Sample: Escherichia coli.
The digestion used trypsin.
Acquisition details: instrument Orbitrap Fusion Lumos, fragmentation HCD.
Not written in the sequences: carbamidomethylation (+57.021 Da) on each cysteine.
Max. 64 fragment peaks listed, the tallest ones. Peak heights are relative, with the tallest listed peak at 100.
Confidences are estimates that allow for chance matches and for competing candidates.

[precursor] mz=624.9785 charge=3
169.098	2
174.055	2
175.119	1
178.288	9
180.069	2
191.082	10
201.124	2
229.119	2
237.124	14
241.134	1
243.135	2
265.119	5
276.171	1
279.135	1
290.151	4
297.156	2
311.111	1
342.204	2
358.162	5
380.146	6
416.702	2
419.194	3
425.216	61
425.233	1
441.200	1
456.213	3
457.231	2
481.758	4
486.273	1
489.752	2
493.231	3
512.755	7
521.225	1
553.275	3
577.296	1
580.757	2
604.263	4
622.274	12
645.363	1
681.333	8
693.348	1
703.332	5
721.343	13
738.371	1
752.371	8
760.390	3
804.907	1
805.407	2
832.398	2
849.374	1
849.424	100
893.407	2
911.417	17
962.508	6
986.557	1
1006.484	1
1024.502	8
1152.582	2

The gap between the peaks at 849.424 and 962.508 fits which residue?
The distance between the peaks is 113.084, which fits the residue mass of leucine or isoleucine (L/I), 113.084.

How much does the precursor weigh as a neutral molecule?
From (m/z − 1.00728) × 3 we get 1871.914 Da.

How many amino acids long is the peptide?
15 residues long.

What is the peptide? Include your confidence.
TYDLEVW[+3.9949]IPAQNTYR
Posterior probability: 90%
Other possibilities: none in contention

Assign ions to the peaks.
mz,ion
169.10,internal-PA
175.12,y(1)
201.12,internal-DL-CO
229.12,internal-DL
237.12,a(2)
243.14,internal-LE
265.12,b(2)
290.15,internal-VW[+3.9949]
297.16,internal-PAQ
342.20,internal-LEV
358.16,internal-DLE
380.15,b(3)
416.70,y(7)-NH3(2+)
419.19,internal-EVW[+3.9949]
425.22,y(7)(2+)
457.23,internal-DLEV
481.76,y(8)(2+)
493.23,b(4)
521.23,internal-YDLE
553.28,y(4)
604.26,b(5)-H2O
622.27,b(5)
681.33,y(5)
693.35,a(6)
703.33,b(6)-H2O
721.34,b(6)
752.37,y(6)
804.91,y(13)(2+)
805.41,y(13)(2+) 13C
832.40,y(7)-NH3
849.42,y(7)
893.41,b(7)-H2O
911.42,b(7)
962.51,y(8)
1006.48,b(8)-H2O
1024.50,b(8)
1152.58,y(9)

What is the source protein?
Serine--tRNA ligase (serS, P0A8L3), residues 340 to 354.

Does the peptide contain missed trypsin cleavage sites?
Count: 0.